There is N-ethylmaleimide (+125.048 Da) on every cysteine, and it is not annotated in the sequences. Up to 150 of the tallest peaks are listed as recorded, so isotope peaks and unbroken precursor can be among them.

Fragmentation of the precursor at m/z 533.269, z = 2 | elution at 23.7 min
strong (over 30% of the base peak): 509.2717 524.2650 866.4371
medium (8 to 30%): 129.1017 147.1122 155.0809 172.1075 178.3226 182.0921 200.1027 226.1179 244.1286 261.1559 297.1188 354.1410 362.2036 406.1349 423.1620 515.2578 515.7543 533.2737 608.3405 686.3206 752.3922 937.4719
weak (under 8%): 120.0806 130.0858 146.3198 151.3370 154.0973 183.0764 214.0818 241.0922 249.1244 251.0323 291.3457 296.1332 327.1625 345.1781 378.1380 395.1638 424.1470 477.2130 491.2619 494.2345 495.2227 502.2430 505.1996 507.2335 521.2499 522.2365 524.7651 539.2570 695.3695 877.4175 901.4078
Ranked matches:
1. QANGSVFTNK (0.99)
Mods: none
Calculated monoisotopic mass: 1064.5251 Da
Bond coverage: 9 of 9
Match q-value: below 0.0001
Neutral mass: 1064.523 Da
Peptide ends: one end was not made by the enzyme
Order not shown by the fragments: none
Fragment matches:
prec-18(2+) 524.2650
y4 509.2717
y8 866.4371
y3 362.2036
y7 752.3922
y2 261.1559
y1-18 129.1017
y5 608.3405
b3-17 297.1188
a2 172.1075
b2 200.1027
b4-17 354.1410
b2-18 182.0921
y9 937.4719
b7-18 686.3206
y2-17 244.1286
y1 147.1122
y6 695.3695
b6-18 539.2570
y4-18 491.2619
prec-18(2+) iso1 524.7651
y3-17 345.1781
y1-17 130.0858
b2-17 183.0764
b9-18 901.4078
immonium F 120.0806
b3-18 296.1332
int FT 249.1244

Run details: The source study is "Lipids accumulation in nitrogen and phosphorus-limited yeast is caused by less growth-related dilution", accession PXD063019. The study's record names Yarrowia lipolytica and Rhodotorula toruloides. Sample details: strain: IFO0880; material: cells; method: label-free data-dependent acquisition, Orbitrap Fusion Lumos. Proteins were proteolysed with trypsin. Ion dissociation was performed by HCD.